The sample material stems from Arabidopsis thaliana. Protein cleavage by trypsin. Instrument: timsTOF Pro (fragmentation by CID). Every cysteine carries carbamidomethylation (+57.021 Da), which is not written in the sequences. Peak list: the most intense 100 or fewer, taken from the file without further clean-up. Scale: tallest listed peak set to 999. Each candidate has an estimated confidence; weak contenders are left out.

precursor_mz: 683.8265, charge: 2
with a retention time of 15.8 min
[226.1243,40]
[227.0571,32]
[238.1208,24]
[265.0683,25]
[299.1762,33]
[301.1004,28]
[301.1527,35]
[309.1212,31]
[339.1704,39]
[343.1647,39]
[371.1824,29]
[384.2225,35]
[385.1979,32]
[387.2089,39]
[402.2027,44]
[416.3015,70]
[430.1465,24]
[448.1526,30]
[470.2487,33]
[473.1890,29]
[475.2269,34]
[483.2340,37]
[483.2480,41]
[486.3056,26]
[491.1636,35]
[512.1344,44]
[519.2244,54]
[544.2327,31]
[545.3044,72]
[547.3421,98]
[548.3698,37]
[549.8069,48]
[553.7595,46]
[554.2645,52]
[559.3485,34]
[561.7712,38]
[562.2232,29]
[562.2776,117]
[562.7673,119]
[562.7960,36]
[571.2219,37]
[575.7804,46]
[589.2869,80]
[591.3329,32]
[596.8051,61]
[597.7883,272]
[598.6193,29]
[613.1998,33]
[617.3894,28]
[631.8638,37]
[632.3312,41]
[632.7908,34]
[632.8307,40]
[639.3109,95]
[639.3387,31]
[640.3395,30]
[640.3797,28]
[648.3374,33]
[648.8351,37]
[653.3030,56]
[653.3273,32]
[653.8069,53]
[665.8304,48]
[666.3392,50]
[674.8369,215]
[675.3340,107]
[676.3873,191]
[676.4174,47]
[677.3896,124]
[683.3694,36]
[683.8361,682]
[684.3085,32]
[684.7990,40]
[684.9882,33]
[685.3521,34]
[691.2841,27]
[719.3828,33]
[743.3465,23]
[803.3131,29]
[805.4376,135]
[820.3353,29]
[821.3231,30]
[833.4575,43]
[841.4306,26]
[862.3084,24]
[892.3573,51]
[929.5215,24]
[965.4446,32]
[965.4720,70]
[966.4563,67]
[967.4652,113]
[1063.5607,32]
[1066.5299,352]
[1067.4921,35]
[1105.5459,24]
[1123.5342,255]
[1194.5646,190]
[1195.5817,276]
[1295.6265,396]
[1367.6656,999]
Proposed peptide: ATAGTCEEMIKR
Probability correct: 0.50
Other candidates: ATAGTCEEMLKR (prob. 0.50)
Mass alone cannot separate the I and L versions.
Precursor neutral mass: 1365.638 Da
Ion assignments, taking the likeliest candidate: 683.84 -> prec++, 1295.63 -> y11+, 597.79 -> y10++, 1123.53 -> y9+, 674.84 -> prec-H2O++, 676.39 -> y5+, 1194.56 -> y10+, 805.44 -> y6+, 677.39 -> y5+ isotope, 562.28 -> y9++, 675.33 -> prec-H2O++ isotope, 547.34 -> y4+, 639.31 -> y11-H2O++, 416.30 -> y3+, 965.47 -> y7+, 554.26 -> y9-NH3++ isotope, 553.76 -> y9-NH3++, 402.20 -> b5+, 226.12 -> b3-H2O+, 483.23 -> y7++, 301.15 -> b4+, 448.15 -> GTCE internal, 691.28 -> b7+